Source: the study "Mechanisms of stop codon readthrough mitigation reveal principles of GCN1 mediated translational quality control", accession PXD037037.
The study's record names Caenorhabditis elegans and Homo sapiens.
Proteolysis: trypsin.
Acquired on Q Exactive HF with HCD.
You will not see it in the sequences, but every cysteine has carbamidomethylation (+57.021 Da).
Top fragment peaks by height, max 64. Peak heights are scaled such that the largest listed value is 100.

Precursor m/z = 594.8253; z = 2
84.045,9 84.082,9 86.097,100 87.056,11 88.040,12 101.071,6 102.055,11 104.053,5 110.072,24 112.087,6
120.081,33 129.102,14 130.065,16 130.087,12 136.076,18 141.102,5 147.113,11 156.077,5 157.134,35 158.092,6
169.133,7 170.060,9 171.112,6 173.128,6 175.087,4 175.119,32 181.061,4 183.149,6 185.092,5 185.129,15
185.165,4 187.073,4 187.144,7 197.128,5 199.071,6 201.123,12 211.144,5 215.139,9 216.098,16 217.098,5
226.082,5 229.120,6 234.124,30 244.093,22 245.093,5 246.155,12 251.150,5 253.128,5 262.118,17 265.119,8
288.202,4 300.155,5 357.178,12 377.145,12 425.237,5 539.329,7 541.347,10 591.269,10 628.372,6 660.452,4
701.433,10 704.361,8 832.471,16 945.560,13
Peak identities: 175.119 y1 +R; 288.202 y2 +L; 701.433 y6; 832.471 y7 +M; 945.560 y8 +L; 244.093 b2 +NE; 357.178 b3 +L; 158.092 y1-NH3; 226.082 b2-H2O; 87.056 a1; 216.098 a2; 84.045 imm(E-H2O); 86.097 imm(L/I); 102.055 imm(E); 104.053 imm(M); 112.087 imm(R-NH3)
Top candidate: NELMNSVLLR (99%)
Modifications: none
Chemical formula: C50H89N15O16S
Theoretical neutral mass: 1187.6332 Da
Precursor mass error: +2.4 ppm
Matched intensity: 37%
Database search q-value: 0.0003
From protein: Pre-mRNA-splicing factor SYF1 (syf-1, P91175)
Protein positions: 348-357
Protein's organism: Caenorhabditis elegans
Order not shown by the fragments: N1-E2, N5-L8